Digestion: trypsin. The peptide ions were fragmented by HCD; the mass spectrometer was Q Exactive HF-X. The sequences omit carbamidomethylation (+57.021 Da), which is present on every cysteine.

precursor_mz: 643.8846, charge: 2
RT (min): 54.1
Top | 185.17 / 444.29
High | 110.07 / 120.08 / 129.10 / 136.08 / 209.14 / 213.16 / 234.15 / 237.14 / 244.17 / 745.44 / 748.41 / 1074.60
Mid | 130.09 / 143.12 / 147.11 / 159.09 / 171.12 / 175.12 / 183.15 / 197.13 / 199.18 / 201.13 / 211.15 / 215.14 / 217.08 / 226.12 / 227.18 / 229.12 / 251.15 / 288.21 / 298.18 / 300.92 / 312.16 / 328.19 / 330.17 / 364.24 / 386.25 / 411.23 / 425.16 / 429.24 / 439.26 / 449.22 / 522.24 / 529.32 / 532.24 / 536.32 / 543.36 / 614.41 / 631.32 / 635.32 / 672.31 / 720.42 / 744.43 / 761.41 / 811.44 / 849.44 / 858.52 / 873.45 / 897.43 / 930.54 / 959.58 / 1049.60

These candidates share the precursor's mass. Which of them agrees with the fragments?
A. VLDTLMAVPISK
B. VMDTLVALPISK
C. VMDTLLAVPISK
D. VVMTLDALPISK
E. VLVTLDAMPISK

(A)

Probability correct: 0.99
Matched peaks:
  444.29 y4+
  185.17 a2+
  745.44 y7+
  213.16 b2+
  1074.60 y10+
  129.10 y1-H2O+
  234.15 y2+
  147.11 y1+
  312.16 LDT-H2O internal
  330.17 LDT internal
  543.36 y5+
  328.19 b3+
  858.52 y8+
  429.24 b4+
  959.58 y9+
  130.09 y1-NH3+
  411.23 b4-H2O+
  298.18 PIS internal